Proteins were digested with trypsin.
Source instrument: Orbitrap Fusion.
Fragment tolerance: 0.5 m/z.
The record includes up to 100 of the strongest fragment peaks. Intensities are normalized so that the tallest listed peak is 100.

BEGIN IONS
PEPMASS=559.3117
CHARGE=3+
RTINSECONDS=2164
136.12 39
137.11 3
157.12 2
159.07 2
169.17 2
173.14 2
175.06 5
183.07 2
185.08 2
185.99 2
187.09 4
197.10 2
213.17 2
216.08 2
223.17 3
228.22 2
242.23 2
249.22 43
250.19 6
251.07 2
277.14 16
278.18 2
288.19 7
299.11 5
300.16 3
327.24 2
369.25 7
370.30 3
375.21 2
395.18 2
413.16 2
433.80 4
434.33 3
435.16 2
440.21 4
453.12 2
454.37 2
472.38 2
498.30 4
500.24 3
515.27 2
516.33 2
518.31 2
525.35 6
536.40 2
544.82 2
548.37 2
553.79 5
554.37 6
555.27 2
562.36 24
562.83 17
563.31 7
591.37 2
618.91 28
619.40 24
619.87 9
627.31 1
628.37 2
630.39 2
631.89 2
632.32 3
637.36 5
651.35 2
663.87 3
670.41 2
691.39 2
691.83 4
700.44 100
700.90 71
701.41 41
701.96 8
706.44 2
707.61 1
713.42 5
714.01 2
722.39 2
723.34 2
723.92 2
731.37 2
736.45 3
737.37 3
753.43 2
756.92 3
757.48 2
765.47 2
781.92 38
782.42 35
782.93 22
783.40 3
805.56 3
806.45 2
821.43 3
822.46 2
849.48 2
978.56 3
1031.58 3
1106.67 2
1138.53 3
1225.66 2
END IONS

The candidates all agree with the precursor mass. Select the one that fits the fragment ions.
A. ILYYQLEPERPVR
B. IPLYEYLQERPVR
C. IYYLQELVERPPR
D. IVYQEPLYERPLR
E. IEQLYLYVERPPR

Select C (IYYLQELVERPPR). Matches (b and y ions) = 9 for A, 5 for B, 16 for C, 6 for D and 9 for E.

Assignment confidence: very strong
Identified fragments:
136.12  imm Y
175.06  y(1)
249.22  a(2)
277.14  b(2)
369.25  y(3)
433.80  y(7)²⁺
440.21  b(3)
498.30  y(8)²⁺
525.35  y(4)
562.36  y(9)²⁺
618.91  y(10)²⁺
637.36  y(5)-NH3
700.44  y(11)²⁺
736.45  y(6)-NH3
781.92  y(12)²⁺
849.48  y(7)-NH3
978.56  y(8)-NH3